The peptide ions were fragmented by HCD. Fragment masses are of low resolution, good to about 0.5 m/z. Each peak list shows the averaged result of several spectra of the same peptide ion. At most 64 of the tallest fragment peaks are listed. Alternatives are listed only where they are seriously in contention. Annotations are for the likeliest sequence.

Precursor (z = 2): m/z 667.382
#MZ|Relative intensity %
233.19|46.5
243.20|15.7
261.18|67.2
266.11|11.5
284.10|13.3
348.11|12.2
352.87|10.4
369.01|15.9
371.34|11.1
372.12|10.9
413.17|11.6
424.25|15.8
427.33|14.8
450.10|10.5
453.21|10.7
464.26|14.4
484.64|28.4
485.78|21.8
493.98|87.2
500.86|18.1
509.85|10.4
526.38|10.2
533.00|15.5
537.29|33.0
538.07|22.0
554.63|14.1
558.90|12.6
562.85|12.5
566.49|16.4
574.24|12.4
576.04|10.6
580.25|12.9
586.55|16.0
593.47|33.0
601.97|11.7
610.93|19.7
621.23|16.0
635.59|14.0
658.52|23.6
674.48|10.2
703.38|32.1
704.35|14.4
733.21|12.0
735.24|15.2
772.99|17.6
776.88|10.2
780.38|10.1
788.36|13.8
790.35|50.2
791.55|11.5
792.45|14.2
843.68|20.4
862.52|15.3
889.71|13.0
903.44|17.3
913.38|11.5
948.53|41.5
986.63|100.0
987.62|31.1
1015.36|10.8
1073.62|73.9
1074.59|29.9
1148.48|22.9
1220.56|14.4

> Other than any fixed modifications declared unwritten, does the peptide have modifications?
Yes. Present: a heavy SILAC label on L8.

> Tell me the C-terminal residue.
That is lysine (K).

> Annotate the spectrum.
ion	m/z
a2+	233.19
b2-H2O+	243.20
b2+	261.18
b3+	348.11
b4-H2O+	427.33
y9++	493.98
b5-H2O+	526.38
y10++	537.29
y5+	566.49
y11++	610.93
parent-H2O++	658.52
y6+	703.38
y6+ iso1	704.35
y7+	790.35
y8+	889.71
y9+	986.63
y9+ iso1	987.62
y10+	1073.62
y10+ iso1	1074.59
y11+	1220.56

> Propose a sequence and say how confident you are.
IFSPVSHL[Label:13C(6)]NSVK (99%)

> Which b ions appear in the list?
b2 and b3.

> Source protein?
Oligopeptidase A (prlC, P27298), residues 66 to 77.